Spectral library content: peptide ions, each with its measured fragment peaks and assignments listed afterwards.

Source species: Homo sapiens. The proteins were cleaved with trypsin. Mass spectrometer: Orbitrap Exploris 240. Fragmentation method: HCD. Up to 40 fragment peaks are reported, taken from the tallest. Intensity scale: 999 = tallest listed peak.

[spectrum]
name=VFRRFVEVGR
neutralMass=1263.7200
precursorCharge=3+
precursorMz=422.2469
110.071: 114
112.087: 124 immonium R-NH3
120.081: 648 immonium F
129.102: 312
130.085: 64
136.021: 133
147.112: 125
158.093: 86 y1-NH3
162.768: 67
175.119: 211 y1
215.113: 98 y2-NH3
219.148: 611 a2
232.140: 84 y2
247.143: 623 b2
249.163: 144
266.178: 66
280.176: 109 b4++
298.697: 126
331.202: 381
380.734: 152
416.571: 67 precursor-NH3+++
416.909: 91 precursor-NH3+++ 13C
453.765: 108
460.250: 297 y4
467.765: 162 b7++
468.267: 165 b7++ 13C
497.318: 999
501.285: 166 y8-NH3++
517.301: 79 b8++
554.819: 167
559.319: 122 y5
562.319: 119
566.301: 68
574.818: 717 y9-NH3++
577.795: 74
596.387: 404
661.389: 70
689.381: 85 b5-NH3
706.383: 138 y6
917.501: 67 b7-NH3
Match probability: 0.99

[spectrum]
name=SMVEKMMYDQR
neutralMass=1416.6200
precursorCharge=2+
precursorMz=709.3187
101.308: 112
106.085: 111
106.179: 113
110.072: 186
113.105: 122
129.102: 902
136.076: 182 immonium Y
143.081: 202
143.118: 257
162.693: 206
191.084: 361 a2
199.181: 175
219.078: 688 b2
229.118: 141 internal VE
240.133: 365
303.177: 999 y2
318.147: 192 b3
348.143: 125 y5-NH3++
370.242: 131
381.379: 133
389.920: 169
494.276: 130
542.742: 139
581.262: 150 y4
601.290: 131
625.995: 145
650.756: 240
712.306: 319 y5
786.386: 174
843.350: 658 y6
844.340: 222
904.178: 153
920.522: 162
971.439: 444 y7
Match probability: 0.99

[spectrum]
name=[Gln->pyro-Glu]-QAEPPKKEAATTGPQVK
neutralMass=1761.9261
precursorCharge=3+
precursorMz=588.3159
102.055: 681 immonium E
112.051: 220
129.102: 948 y1-H2O
130.086: 227 y1-NH3
133.060: 180
136.061: 213
147.113: 406 y1
155.081: 375 a2
175.118: 162
183.076: 375 b2
185.092: 367
187.144: 164
226.118: 200
226.154: 184
227.102: 180
256.128: 542 internal TGP
283.140: 192 internal GPQ
323.206: 203 internal PPK
325.151: 999
343.160: 478
361.712: 296
412.237: 183
438.233: 572
471.291: 268 y4
478.608: 226
484.611: 353 y14+++
503.265: 290
528.313: 622 y5
576.303: 160
603.825: 162
625.365: 218 internal PKKEAA
629.361: 668 y6
677.882: 202 y13++
678.383: 274 y13++ 13C
722.413: 288
726.414: 515 y14++
730.409: 582 y7
801.441: 285 y8
872.475: 168 y9
877.411: 198
Match probability: 0.99